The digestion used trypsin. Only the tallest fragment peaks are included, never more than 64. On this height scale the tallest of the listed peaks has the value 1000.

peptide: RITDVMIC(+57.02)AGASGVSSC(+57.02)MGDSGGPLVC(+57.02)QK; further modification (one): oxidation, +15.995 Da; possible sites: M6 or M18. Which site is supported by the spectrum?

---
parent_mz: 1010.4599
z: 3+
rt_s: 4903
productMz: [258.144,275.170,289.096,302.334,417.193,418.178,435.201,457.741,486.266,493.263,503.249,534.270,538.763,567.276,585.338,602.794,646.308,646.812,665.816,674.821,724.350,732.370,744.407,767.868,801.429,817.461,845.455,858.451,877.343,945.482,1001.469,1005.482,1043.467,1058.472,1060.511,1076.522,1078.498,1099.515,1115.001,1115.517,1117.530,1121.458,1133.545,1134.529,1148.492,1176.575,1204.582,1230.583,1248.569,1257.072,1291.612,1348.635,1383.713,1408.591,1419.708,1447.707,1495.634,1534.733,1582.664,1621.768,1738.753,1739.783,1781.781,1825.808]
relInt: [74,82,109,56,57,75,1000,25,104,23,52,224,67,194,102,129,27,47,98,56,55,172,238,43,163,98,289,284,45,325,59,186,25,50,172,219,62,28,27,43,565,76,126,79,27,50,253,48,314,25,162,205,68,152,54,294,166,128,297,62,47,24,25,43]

On the basis of b7 at 845.455, b14 at 1447.707 and y15 at 1582.664, the site that fits is M6, not M18. The peptide is RITDVM(+15.99)IC(+57.02)AGASGVSSC(+57.02)MGDSGGPLVC(+57.02)QK, with the modification on M6.

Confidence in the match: almost certain, 99%
Matched peaks:
275.17 y2 +QK
435.20 y3 +C(+57.02)
534.27 y4 +V
744.41 y6 +PL
801.43 y7 +G
858.45 y8 +G
945.48 y9 +S
1060.51 y10 +D
1117.53 y11 +G
1248.57 y12 +M
1408.59 y13 +C(+57.02)
1495.63 y14 +S
1582.66 y15 +S
1738.75 y17 +GV
486.27 b4
585.34 b5 +V
732.37 b6 +M(+15.99)
845.46 b7 +I
1005.48 b8 +C(+57.02)
503.25 b8++
1076.52 b9 +A
538.76 b9++
1133.55 b10 +G
567.28 b10++
1204.58 b11 +A
602.79 b11++
1291.61 b12 +S
646.31 b12++
1348.64 b13 +G
674.82 b13++
1447.71 b14 +V
724.35 b14++
1534.73 b15 +S
767.87 b15++
1621.77 b16 +S
258.14 y2-NH3
417.19 y3-H2O
418.18 y3-NH3
1099.52 y11-H2O
665.82 b13-H2O++
1383.71 b14-CH4SO
817.46 a7
1419.71 a14
289.10 int C(+57.02)Q